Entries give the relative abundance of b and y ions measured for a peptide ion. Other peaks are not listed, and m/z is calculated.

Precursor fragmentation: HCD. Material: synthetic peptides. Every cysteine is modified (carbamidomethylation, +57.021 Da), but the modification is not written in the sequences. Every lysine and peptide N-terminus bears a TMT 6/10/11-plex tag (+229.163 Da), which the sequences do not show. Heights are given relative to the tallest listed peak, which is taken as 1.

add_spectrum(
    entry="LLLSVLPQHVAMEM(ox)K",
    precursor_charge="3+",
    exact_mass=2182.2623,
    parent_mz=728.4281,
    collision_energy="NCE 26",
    ions=[(343.254, 0.08, "b1"), (376.276, 0.19, "y1"), (456.338, 0.04, "b2"), (477.254, 0.02, "y6 2+"), (523.311, 0.10, "y2"), (545.783, 0.27, "y7 2+"), (569.422, 0.04, "b3"), (615.892, 0.69, "b9 2+"), (652.354, 0.19, "y3"), (656.454, 0.04, "b4"), (658.339, 0.54, "y9 2+"), (665.426, 1.00, "b10 2+"), (700.945, 0.56, "b11 2+"), (714.881, 0.06, "y10 2+"), (755.523, 0.15, "b5"), (766.465, 0.15, "b12 2+"), (783.394, 0.25, "y4"), (807.931, 0.06, "y12 2+"), (830.987, 0.15, "b13 2+"), (854.431, 0.69, "y5"), (868.607, 0.54, "b6"), (904.504, 0.06, "b14 2+"), (921.015, 0.04, "y14 2+"), (953.500, 0.23, "y6"), (1090.559, 0.06, "y7"), (1093.718, 0.17, "b8"), (1315.670, 0.06, "y9")]
)

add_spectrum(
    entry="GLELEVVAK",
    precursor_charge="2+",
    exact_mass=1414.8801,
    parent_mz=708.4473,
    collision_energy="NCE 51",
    ions=[(287.192, 0.68, "b1"), (376.276, 0.15, "y1"), (400.276, 0.41, "b2"), (447.313, 0.15, "y2"), (529.318, 1.00, "b3"), (546.381, 0.05, "y3"), (642.402, 0.32, "b4"), (645.450, 0.02, "y4"), (771.445, 0.43, "b5"), (870.513, 0.05, "b6"), (969.582, 0.01, "b7")]
)

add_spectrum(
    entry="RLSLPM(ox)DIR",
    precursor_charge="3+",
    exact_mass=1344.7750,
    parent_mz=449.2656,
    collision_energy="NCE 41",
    ions=[(175.119, 0.32, "y1"), (193.639, 0.09, "b1 2+"), (250.181, 0.02, "b2 2+"), (288.203, 1.00, "y2"), (293.697, 0.12, "b3 2+"), (350.239, 0.11, "b4 2+"), (386.271, 0.03, "b1"), (398.766, 0.09, "b5 2+"), (403.230, 0.04, "y3"), (499.355, 0.01, "b2"), (529.797, 0.01, "b7 2+"), (586.387, 0.05, "b3"), (647.318, 0.01, "y5"), (699.471, 0.05, "b4")]
)

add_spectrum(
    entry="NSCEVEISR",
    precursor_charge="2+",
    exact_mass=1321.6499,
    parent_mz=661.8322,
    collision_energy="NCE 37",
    ions=[(175.119, 0.71, "y1"), (262.151, 0.18, "y2"), (344.213, 0.35, "b1"), (375.235, 0.53, "y3"), (431.245, 0.18, "b2"), (504.278, 0.12, "y4"), (591.276, 0.18, "b3"), (603.346, 0.29, "y5"), (720.318, 0.88, "b4"), (732.389, 0.06, "y6"), (819.387, 0.47, "b5"), (892.419, 0.12, "y7"), (948.429, 1.00, "b6"), (979.451, 0.29, "y8"), (1061.513, 0.18, "b7"), (1148.546, 0.24, "b8")]
)

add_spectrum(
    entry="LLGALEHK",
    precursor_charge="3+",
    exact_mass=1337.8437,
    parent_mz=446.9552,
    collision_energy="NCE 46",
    ions=[(257.171, 0.19, "y2 2+"), (343.254, 0.53, "b1"), (376.276, 0.68, "y1"), (456.338, 0.32, "b2"), (513.360, 1.00, "b3"), (584.397, 0.44, "b4"), (642.377, 0.04, "y3"), (697.481, 0.05, "b5"), (826.524, 0.02, "b6")]
)